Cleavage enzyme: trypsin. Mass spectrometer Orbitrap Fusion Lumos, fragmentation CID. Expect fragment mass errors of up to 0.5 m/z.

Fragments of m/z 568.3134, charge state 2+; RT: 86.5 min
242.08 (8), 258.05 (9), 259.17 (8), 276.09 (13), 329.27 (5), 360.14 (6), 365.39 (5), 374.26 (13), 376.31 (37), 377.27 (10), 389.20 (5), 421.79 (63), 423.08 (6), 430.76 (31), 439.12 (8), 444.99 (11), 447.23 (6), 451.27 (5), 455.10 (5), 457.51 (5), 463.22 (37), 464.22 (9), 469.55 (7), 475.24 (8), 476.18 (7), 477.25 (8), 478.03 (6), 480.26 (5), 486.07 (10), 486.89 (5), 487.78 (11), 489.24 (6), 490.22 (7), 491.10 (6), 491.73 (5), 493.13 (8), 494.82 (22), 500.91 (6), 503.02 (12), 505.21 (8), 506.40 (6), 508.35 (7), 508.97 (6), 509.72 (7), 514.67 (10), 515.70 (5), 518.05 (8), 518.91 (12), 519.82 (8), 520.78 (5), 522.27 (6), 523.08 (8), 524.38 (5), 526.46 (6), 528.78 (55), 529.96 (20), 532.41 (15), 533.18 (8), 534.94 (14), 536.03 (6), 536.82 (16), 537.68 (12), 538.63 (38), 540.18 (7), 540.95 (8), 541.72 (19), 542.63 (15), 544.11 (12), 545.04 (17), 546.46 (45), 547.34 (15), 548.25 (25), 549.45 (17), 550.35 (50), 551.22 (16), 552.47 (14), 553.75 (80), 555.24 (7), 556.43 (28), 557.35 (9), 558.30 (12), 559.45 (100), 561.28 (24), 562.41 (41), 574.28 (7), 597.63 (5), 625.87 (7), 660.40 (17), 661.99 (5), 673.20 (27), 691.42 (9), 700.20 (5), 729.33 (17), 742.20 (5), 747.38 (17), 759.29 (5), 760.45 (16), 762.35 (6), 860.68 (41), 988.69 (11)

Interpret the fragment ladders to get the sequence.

Precursor (2+) at m/z 568.3134: neutral mass 1134.612 Da.

y ions: C-terminus first, starting mass water plus a proton (19.018):
y2 276.09: +257.07 = a gap that may be A + W, or C(+57.02) + P, or E + Q, or R + T (this step gives no order)
y3 389.20: +113.11 = L/I
y? 759.29: +370.09 = a stretch of undetermined residues
Beyond the last y ion, up to the whole peptide (MH+): 376.33 = F with the terminal +229.16

From a start of one proton (1.007), the b ions read from the N-terminal end:
b? 561.28: +560.27 = a stretch of undetermined residues
b? 660.40: +99.12 = V
b? 747.38: +86.98 = S
b? 860.68: +113.30 = L/I
b? 988.69: +128.01 = Q
Taking water and the last b ion from MH+ leaves 128.92 = E

Between the cleavages of b 561.28 and y 759.29, by the precursor mass: 183.94 = a gap that may be A + L/I, or P + S (this step gives no order)

Sequence with mass gaps: (tmt)-F[183.94]VSLQE. I and L are not distinguished.

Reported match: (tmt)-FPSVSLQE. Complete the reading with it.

183.94 Da is PS, whose residues add up to 184.085.
Whole peptide: calculated 1134.612 Da, measured 1134.612.

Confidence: high, 99%
Ions assigned: 559.45 (p-H2O 2+), 860.68 (b6), 561.28 (b3), 747.38 (b5), 660.40 (b4), 729.33 (b5-H2O), 276.09 (y2), 558.30 (y5-NH3), 988.69 (b7), 258.05 (y2-H2O), 759.29 (y7), 389.20 (y3)